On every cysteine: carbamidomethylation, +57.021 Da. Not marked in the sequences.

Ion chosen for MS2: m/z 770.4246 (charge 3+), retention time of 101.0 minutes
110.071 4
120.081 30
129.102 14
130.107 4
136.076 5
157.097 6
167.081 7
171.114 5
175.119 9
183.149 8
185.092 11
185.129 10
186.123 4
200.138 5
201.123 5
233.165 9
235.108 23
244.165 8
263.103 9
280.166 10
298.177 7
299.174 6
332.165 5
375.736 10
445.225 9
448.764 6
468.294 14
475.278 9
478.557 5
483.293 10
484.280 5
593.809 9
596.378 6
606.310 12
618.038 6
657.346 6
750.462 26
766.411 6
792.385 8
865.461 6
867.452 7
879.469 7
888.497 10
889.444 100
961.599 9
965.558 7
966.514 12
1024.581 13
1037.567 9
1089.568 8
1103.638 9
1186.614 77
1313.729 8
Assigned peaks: 129.102 [y1-H2O], 130.107 [y1-H2O 13C], 157.097 [internal-GV], 167.081 [internal-PS-H2O], 185.092 [internal-PS], 185.129 [b2], 201.123 [internal-SI], 280.166 [internal-PSI-H2O], 298.177 [internal-PSI], 299.174 [internal-ANI], 445.225 [y8^2], 483.293 [b5], 593.809 [y11^2], 596.378 [b6], 606.310 [y6], 792.385 [y7], 889.444 [y8], 1024.581 [b11], 1089.568 [y10], 1186.614 [y11]
Proposed peptide: IAANILAQTAGVPSIPWSGDSLK
Conf.: 90%
Modified residues: none; Error: +4.0 ppm; Matched intensity: 52%; Backbone bonds with an ion: 9 of 22; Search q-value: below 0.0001; Precursor neutral mass: 2308.252 Da

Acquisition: The sample originates from Toxoplasma gondii ME49. Conditions of this sample: strain: ME49; extract: in-gel tryptic digest. Enzymatic digestion was performed using trypsin. Acquisition instrument: Orbitrap Eclipse.